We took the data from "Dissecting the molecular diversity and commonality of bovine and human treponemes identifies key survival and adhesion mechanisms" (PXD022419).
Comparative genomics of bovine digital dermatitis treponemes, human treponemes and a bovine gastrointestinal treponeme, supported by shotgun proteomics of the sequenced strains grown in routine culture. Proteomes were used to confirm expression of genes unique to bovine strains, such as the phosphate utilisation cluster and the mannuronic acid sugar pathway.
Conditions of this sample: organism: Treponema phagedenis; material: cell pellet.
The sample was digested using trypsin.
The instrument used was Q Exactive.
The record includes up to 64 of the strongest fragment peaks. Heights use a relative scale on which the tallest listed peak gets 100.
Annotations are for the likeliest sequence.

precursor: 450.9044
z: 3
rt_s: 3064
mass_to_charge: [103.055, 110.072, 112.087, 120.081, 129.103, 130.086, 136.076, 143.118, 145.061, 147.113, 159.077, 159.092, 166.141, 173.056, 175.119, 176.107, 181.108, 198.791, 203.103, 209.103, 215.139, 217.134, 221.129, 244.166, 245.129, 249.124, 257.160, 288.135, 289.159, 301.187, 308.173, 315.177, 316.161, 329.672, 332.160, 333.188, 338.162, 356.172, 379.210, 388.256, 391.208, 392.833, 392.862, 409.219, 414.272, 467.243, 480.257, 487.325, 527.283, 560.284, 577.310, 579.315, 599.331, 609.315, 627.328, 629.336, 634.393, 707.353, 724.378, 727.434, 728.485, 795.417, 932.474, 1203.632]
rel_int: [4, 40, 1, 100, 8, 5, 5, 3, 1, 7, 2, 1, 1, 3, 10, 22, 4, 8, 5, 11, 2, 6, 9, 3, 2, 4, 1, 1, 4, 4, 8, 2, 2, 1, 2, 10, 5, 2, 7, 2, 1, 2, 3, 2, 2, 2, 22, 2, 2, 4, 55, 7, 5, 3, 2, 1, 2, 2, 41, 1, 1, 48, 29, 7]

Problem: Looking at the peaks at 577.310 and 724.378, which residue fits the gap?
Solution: The step is 147.068; phenylalanine (F) has residue mass 147.068 and matches it.

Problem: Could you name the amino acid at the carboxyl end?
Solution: That is arginine (R).

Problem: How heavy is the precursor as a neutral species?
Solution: The calculation (m/z − 1.00728) × 3 returns 1349.691 Da.

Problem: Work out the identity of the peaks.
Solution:
| m/z | ion |
|---|---|
| 175.119 | y1 +R |
| 333.188 | y3 +SA |
| 480.257 | y4 +F |
| 577.310 | y5 +P |
| 289.159 | y5(2+) |
| 724.378 | y6 +F |
| 795.417 | y7 +A |
| 932.474 | y8 +H |
| 1203.632 | y11 +TGI |
| 249.124 | b2 +FT |
| 627.328 | b6 |
| 315.177 | y3-H2O |
| 316.161 | y3-NH3 |
| 560.284 | y5-NH3 |
| 707.353 | y6-NH3 |
| 288.135 | b3-H2O |
| 609.315 | b6-H2O |
| 221.129 | a2 |
| 599.331 | a6 |
| 159.077 | internal TG |
| 181.108 | internal HA-CO |
| 209.103 | internal HA |
| 217.134 | internal FP-CO |
| 245.129 | internal FP |
| 308.173 | internal GIH |
| 332.160 | internal PFS |
| 356.172 | internal HAF |
| 379.210 | internal GIHA |
| 409.219 | internal TGIH |
| 110.072 | imm. H |
| 112.087 | imm. R-NH3 |
| 120.081 | imm. F |

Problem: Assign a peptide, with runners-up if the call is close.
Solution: FTGIHAFPFSAR, confident, 99%

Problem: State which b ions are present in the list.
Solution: b2 and b6.

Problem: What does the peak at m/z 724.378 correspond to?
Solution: The peak at m/z 724.378 comes from y6, that is, the last 6 residues (FPFSAR), charge 1+.

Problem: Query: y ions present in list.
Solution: y1, y3, y4, y5, y6, y7, y8 and y11.

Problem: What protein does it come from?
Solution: Threonylcarbamoyladenosine tRNA methylthiotransferase MtaB (mtaB, A0A0B7GZC5, Treponema phagedenis), residues 347 to 358.